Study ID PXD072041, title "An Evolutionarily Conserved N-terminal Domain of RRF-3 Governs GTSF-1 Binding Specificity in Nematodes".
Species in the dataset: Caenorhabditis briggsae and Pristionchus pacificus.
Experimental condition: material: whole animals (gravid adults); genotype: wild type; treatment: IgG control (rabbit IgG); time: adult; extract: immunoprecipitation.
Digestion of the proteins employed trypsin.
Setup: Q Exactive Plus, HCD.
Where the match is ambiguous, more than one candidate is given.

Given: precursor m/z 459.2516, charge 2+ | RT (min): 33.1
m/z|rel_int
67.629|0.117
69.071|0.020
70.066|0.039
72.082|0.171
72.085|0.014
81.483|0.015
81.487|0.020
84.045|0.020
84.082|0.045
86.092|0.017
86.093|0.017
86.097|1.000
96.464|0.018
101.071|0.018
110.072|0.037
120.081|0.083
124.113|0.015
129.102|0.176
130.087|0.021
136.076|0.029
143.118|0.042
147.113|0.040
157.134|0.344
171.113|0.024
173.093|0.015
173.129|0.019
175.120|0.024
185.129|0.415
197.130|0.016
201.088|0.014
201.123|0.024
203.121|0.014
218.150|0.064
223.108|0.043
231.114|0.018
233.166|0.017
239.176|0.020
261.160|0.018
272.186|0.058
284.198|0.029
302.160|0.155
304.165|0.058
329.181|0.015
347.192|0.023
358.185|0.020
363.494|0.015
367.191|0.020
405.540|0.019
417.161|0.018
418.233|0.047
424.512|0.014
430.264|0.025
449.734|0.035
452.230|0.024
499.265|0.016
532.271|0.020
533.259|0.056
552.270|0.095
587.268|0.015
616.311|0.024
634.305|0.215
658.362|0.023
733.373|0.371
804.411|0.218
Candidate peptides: {"IAVTDAEAK": "confident, 99%"}
Formula: C39H68N10O15; Error: +2.3 ppm; Intensity explained: 73%; Backbone bonds with an ion: 8 of 8; Measured neutral mass: 916.489 Da; Order not fixed by the main ion series: none
Explained peaks: {"147.113": "y1", "218.150": "y2", "347.192": "y3", "418.233": "y4", "533.259": "y5", "634.305": "y6", "733.373": "y7", "367.191": "y7++", "804.411": "y8", "185.129": "b2", "284.198": "b3", "129.102": "y1-H2O", "130.087": "y1-NH3", "201.123": "y2-NH3", "329.181": "y3-H2O", "358.185": "y7-H2O++", "157.134": "a2", "143.118": "int(AV-CO)", "171.113": "int(AV)", "173.093": "int(AE-CO)", "201.088": "int(AE)", "417.161": "int(TDAE)", "72.082": "immonium V", "84.045": "immonium E-H2O", "84.082": "immonium K-NH3", "86.097": "immonium L/I"}